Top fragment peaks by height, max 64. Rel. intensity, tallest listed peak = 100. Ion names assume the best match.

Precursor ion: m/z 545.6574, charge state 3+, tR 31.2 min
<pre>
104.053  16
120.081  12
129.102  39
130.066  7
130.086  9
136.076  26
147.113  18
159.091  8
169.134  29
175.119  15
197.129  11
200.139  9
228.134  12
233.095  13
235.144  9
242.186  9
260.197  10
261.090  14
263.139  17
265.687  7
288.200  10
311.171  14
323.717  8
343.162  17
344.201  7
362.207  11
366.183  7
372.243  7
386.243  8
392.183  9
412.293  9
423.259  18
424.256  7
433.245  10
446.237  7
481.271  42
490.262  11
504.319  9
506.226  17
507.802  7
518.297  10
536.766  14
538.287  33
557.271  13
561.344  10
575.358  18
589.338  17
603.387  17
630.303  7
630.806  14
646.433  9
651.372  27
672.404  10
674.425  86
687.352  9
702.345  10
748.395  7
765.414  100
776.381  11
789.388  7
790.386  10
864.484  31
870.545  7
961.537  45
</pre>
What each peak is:
- 765.414: y(6)+
- 674.425: b(6)+
- 961.537: y(8)+
- 481.271: y(8)++
- 129.102: y(1)-H2O+
- 538.287: y(4)+
- 864.484: y(7)+
- 169.134: PV-CO internal
- 651.372: y(5)+
- 136.076: Y immonium
- 147.113: y(1)+
- 423.259: y(3)+
- 263.139: VY internal
- 343.162: NID internal
- 506.226: NIDY internal
- 603.387: b(5)+
- 311.171: PVN internal
- 228.134: NI internal
- 362.207: VYV internal
- 197.129: PV internal
- 433.245: VYVA internal
- 260.197: y(2)+
- 702.345: PVNIDY internal
- 235.144: VY-CO internal
- 392.183: IDY internal
- 242.186: b(2)+
- 130.086: y(1)-NH3+
- 504.319: b(4)+
- 200.139: NI-CO internal
- 646.433: a(6)+
- 386.243: b(7)++
- 748.395: y(6)-NH3+
- 424.256: PVNI internal
- 870.545: b(8)+
Candidate: LKVYVAPVNIDYIK - very high, 99%
Modifications: none | Precursor error: +3.7 ppm | Intensity explained: 70% | From protein: DUF3313 domain-containing protein (Amuc_1105, B2UR46) | Protein positions: 38-51 | Organism: Akkermansia muciniphila | Neutral mass: 1633.950 Da | Order taken from the database: L1-K2, V3-Y4

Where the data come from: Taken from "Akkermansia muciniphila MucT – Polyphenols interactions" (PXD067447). Organism: Akkermansia muciniphila ATCC BAA-835. Experimental condition: strain: MucT (ATCC BAA-835); material: cells; medium: basal medium; treatment: vehicle control; time: 21 h. The proteins had been digested by trypsin. Instrument used: Orbitrap Exploris 480. Fragmentation used: HCD.